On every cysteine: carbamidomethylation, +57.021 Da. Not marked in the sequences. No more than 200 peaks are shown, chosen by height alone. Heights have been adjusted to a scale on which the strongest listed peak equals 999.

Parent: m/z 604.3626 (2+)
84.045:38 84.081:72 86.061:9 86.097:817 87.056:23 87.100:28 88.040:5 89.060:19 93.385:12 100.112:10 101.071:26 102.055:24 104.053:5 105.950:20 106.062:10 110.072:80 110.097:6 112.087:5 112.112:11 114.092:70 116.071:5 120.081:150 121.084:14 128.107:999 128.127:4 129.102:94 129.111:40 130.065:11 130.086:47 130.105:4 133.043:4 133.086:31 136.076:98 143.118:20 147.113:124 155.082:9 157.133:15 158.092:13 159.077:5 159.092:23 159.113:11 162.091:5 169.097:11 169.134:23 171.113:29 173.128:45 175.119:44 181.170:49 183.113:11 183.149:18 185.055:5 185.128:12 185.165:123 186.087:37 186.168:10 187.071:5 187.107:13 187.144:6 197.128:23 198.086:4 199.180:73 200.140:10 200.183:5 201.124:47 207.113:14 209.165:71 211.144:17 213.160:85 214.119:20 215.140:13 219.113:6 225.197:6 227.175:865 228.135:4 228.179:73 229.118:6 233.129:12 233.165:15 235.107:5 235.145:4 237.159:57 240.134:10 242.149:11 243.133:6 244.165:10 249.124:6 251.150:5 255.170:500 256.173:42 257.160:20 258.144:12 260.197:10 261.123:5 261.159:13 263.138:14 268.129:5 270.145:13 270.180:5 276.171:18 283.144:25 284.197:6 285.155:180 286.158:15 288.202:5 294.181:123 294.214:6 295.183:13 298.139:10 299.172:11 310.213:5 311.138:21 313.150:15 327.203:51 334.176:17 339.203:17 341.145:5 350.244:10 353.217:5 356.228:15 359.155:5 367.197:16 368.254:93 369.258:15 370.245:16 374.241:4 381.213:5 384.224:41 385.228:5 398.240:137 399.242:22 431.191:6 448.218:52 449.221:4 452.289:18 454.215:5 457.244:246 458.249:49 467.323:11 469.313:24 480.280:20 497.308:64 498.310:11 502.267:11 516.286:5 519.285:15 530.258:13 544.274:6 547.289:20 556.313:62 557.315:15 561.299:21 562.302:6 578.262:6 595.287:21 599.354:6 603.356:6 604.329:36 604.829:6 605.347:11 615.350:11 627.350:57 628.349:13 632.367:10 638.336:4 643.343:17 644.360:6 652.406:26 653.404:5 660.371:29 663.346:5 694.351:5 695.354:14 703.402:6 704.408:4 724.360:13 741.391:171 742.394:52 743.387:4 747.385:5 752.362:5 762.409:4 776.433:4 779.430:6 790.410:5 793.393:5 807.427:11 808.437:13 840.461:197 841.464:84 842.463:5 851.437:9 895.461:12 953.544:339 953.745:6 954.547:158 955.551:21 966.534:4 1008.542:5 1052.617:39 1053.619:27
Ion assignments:
147.11 → y1
294.18 → y2
457.24 → y3
556.31 → y4
627.35 → y5
741.39 → y6
840.46 → y7
953.54 → y8
1052.62 → y9
255.17 → b2
368.25 → b3
467.32 → b4
652.41 → b6
129.10 → y1-18
130.09 → y1-17
276.17 → y2-18
724.36 → y6-17
237.16 → b2-18
350.24 → b3-18
128.11 → a1
227.18 → a2
143.12 → AV-28 internal
158.09 → NA-28 internal
171.11 → AV internal
185.17 → VL-28 internal
186.09 → NA internal
213.16 → VL internal
214.12 → VN internal
235.15 → VY-28 internal
263.14 → VY internal
283.14 → YF-28 internal
285.16 → VNA internal
311.14 → YF internal
327.20 → LVN internal
334.18 → AVY internal
384.22 → VNAV internal
398.24 → LVNA internal
448.22 → NAVY internal
84.08 → imm(K-17)
86.10 → imm(L/I)
87.06 → imm(N)
120.08 → imm(F)
136.08 → imm(Y)
87.10 → imm(L/I) 13C
121.08 → imm(F) 13C
129.11 → a1 13C
186.17 → VL-28 internal 13C
228.18 → a2 13C
256.17 → b2 13C
286.16 → VNA internal 13C
295.18 → y2 13C
369.26 → b3 13C
385.23 → VNAV internal 13C
399.24 → LVNA internal 13C
449.22 → NAVY internal 13C
458.25 → y3 13C
557.32 → y4 13C
628.35 → y5 13C
653.40 → b6 13C
742.39 → y6 13C
841.46 → y7 13C
842.46 → y7 13C2
954.55 → y8 13C
955.55 → y8 13C2
1053.62 → y9 13C
Peptide: [+42.0106]-LVLVNAVYFK
Certainty: very likely
Modifications: acetylation on the N-terminus
Molecular formula: C60H94N12O14
Monoisotopic mass: 1206.7012 Da
Precursor error: +7.8 ppm

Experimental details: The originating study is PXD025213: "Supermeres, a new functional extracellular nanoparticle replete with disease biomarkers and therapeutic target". Source species: Homo sapiens. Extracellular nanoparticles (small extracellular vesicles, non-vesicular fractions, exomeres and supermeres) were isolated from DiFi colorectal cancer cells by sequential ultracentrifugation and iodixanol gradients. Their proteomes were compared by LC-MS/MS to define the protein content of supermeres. Digestion protease: trypsin. Instrument: Q Exactive Plus (fragmentation by HCD).